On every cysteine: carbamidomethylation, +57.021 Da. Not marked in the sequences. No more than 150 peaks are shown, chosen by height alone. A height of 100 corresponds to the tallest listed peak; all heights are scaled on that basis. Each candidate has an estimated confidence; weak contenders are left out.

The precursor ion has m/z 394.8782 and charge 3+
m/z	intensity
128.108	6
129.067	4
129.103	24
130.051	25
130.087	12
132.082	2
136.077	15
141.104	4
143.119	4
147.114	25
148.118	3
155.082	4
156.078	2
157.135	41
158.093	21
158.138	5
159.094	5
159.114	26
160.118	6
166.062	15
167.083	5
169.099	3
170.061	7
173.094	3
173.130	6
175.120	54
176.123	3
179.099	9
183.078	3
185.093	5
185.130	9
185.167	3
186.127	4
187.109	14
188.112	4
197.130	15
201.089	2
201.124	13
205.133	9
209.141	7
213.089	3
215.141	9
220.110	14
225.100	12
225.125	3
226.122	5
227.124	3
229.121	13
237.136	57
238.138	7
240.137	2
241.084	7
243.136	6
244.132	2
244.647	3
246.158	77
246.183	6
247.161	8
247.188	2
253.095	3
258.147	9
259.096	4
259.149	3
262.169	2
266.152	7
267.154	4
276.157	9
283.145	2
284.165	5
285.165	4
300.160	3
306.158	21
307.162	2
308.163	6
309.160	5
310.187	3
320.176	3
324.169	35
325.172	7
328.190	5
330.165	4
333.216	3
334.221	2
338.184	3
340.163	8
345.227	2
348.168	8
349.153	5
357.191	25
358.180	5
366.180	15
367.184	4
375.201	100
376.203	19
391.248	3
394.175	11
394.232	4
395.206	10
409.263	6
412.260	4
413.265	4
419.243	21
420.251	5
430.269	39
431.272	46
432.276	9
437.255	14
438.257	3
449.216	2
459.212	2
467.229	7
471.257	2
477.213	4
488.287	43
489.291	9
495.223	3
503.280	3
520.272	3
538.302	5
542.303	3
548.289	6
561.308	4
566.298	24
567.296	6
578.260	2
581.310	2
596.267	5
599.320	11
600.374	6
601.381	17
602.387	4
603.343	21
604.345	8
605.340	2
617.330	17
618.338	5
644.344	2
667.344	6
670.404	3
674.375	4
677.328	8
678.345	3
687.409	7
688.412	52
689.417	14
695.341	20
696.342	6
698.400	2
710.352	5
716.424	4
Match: VHSLEELEAR
Estimated confidence: secure
Other candidates: -
Modifications: none; Molecular formula: C50H83N15O18; Monoisotopic mass: 1181.6041 Da; Mass error: +7.4 ppm; Bond coverage: 8 of 9; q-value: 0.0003; Taxon: Bombyx mori; Neutral mass: 1181.613 Da; Stretches of unproven order: V1-H2
Fragment matches: 158.093 (y1-NH3); 173.094 (internal-EA-CO); 173.130 (internal-SL-CO); 175.120 (y1); 176.123 (y1 isotope); 179.099 (y3-H2O++); 183.078 (internal-EA-H2O); 201.089 (internal-EA); 201.124 (internal-SL); 209.141 (a2); 215.141 (internal-LE-CO); 225.100 (internal-HS); 225.125 (internal-LE-H2O); 237.136 (b2); 238.138 (b2 isotope); 241.084 (internal-EE-H2O); 243.136 (internal-LE); 244.647 (y4++); 246.158 (y2); 247.161 (y2 isotope); 259.096 (internal-EE); 300.160 (y5-H2O++); 306.158 (b3-H2O); 307.162 (b3-H2O isotope); 320.176 (internal-HSL-H2O); 324.169 (b3); 325.172 (b3 isotope); 338.184 (internal-HSL); 357.191 (y3-H2O); 375.201 (y3); 376.203 (y3 isotope); 419.243 (b4-H2O); 420.251 (b4-H2O isotope); 437.255 (b4); 438.257 (b4 isotope); 459.212 (internal-SLEE); 467.229 (internal-HSLE); 471.257 (y4-NH3); 488.287 (y4); 489.291 (y4 isotope); 538.302 (a5); 548.289 (b5-H2O); 566.298 (b5); 567.296 (b5 isotope); 599.320 (y5-H2O); 617.330 (y5); 618.338 (y5 isotope); 667.344 (a6); 677.328 (b6-H2O); 695.341 (b6); 696.342 (b6 isotope)

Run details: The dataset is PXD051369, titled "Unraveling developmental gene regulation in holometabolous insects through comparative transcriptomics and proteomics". The analysed material came from Bombyx mori. Sample conditions: material: whole animal; time: egg, freshly laid (white); stage: egg. Digestion protease: trypsin. Instrument and fragmentation method: Orbitrap Exploris 480, HCD.